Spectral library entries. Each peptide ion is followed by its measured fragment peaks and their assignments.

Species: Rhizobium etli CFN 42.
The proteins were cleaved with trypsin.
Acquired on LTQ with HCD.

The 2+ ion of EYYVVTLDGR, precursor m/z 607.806
1. (110.072,8)
2. (129.111,46)
3. (136.076,66) (immonium Y)
4. (175.119,35) (y1)
5. (178.265,20)
6. (197.129,10) (int TL-H2O)
7. (199.181,8)
8. (214.155,10)
9. (215.140,6) (int TL)
10. (232.141,37) (y2)
11. (235.145,16) (int YV-CO)
12. (243.135,12)
13. (247.108,14)
14. (256.166,8)
15. (263.140,9) (int YV)
16. (265.119,56) (a2)
17. (275.103,11) (b2-H2O)
18. (285.165,7)
19. (288.203,6)
20. (293.114,43) (b2)
21. (303.176,7)
22. (312.156,7)
23. (347.168,9) (y3)
24. (354.167,5)
25. (359.240,8)
26. (371.193,8)
27. (387.201,5)
28. (397.245,29)
29. (410.172,10)
30. (425.240,19)
31. (430.278,18)
32. (438.167,30) (b3-H2O)
33. (441.211,6)
34. (456.177,20) (b3)
35. (458.237,52)
36. (460.252,15) (y4)
37. (466.278,7)
38. (494.273,17)
39. (501.278,13)
40. (509.241,9)
41. (527.292,17)
42. (537.236,11) (b4-H2O)
43. (555.246,5) (b4)
44. (559.283,16)
45. (559.322,32)
46. (561.300,82) (y5)
47. (579.361,5)
48. (599.356,100)
49. (660.321,19)
50. (660.379,97)
51. (672.405,43)
52. (700.438,7)
53. (729.390,12)
54. (731.350,7)
55. (759.437,65) (y7)
56. (766.434,6)
57. (771.365,18)
58. (789.375,79)
59. (845.530,24)
60. (846.380,16)
61. (922.501,62) (y8)
62. (959.466,10)
63. (969.528,6)
64. (974.573,42)
Est. probability: 0.99

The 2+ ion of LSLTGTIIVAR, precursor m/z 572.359
1. (110.072,16)
2. (120.081,26)
3. (129.111,43)
4. (136.076,30)
5. (173.129,20) (a2)
6. (175.119,36) (y1)
7. (178.266,9)
8. (185.165,14)
9. (197.129,7)
10. (198.088,9)
11. (201.124,24) (b2)
12. (215.139,9)
13. (217.174,17)
14. (226.083,11)
15. (239.115,8)
16. (244.093,11)
17. (245.169,19)
18. (246.157,7) (y2)
19. (296.198,15) (b3-H2O)
20. (297.120,7)
21. (315.131,8)
22. (338.183,8)
23. (345.225,11) (y3)
24. (358.254,7)
25. (393.701,8)
26. (442.278,9)
27. (451.267,13)
28. (452.270,19)
29. (458.310,20) (y4)
30. (485.784,11)
31. (563.288,100)
32. (566.294,12)
33. (567.298,27)
34. (568.300,27)
35. (620.353,16)
36. (624.350,12)
37. (627.360,11)
38. (649.336,10)
39. (658.427,11)
40. (672.441,14) (y6)
41. (713.363,12)
42. (714.366,42)
43. (715.369,60)
44. (729.464,65) (y7)
45. (740.447,9)
46. (767.420,17)
47. (786.393,9)
48. (787.470,25)
49. (812.500,10) (y8-H2O)
50. (827.451,10)
51. (828.455,18)
52. (829.457,23)
53. (830.513,76) (y8)
54. (854.454,23)
55. (898.489,9)
56. (899.491,24)
57. (900.491,30)
58. (900.564,17)
59. (936.475,10)
60. (937.477,12)
61. (943.599,28) (y9)
62. (971.591,13)
63. (1015.521,22)
64. (1030.629,22) (y10)
Est. probability: 0.99

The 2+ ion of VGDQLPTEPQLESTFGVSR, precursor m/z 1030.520
1. (110.071,2)
2. (129.111,12)
3. (135.623,2)
4. (171.971,3)
5. (172.083,2)
6. (175.119,6) (y1)
7. (178.266,9)
8. (181.097,2) (int PT-H2O)
9. (199.108,2) (int PT)
10. (213.160,2)
11. (242.151,2) (int QL)
12. (244.093,7) (int DQ)
13. (262.151,4) (y2)
14. (272.125,7) (b3)
15. (289.151,7)
16. (301.115,13) (int GDQ)
17. (305.172,3)
18. (310.141,4) (int PTE-H2O)
19. (316.186,2)
20. (324.193,2)
21. (328.151,4) (int PTE)
22. (369.177,6)
23. (372.191,3) (a4)
24. (386.204,3)
25. (397.172,2)
26. (400.183,15) (b4)
27. (402.237,2)
28. (406.221,3)
29. (414.199,11) (int GDQL)
30. (418.242,3) (y4)
31. (450.238,2)
32. (468.246,11) (int EPQL)
33. (478.232,2)
34. (485.273,11) (a5)
35. (495.258,4) (b5-H2O)
36. (496.239,4) (b5-NH3)
37. (513.268,13) (b5)
38. (565.309,4) (y5)
39. (610.818,5) (y11(2+))
40. (666.357,4) (y6)
41. (727.326,2)
42. (753.391,11) (y7)
43. (774.389,9) (y14(2+))
44. (812.415,2) (a8)
45. (822.401,2) (b8-H2O)
46. (830.934,2) (y15(2+))
47. (840.412,4) (b8)
48. (882.433,7) (y8)
49. (995.518,6) (y9)
50. (1050.481,2)
51. (1123.578,2) (y10)
52. (1162.043,4)
53. (1203.606,2) (y11-NH3)
54. (1220.630,77) (y11)
55. (1243.568,2)
56. (1286.568,3)
57. (1287.087,9)
58. (1343.631,5)
59. (1349.668,8) (y12)
60. (1394.151,11)
61. (1450.718,7) (y13)
62. (1529.767,5) (y14-H2O)
63. (1547.773,100) (y14)
64. (1660.857,4) (y15)
Est. probability: 0.99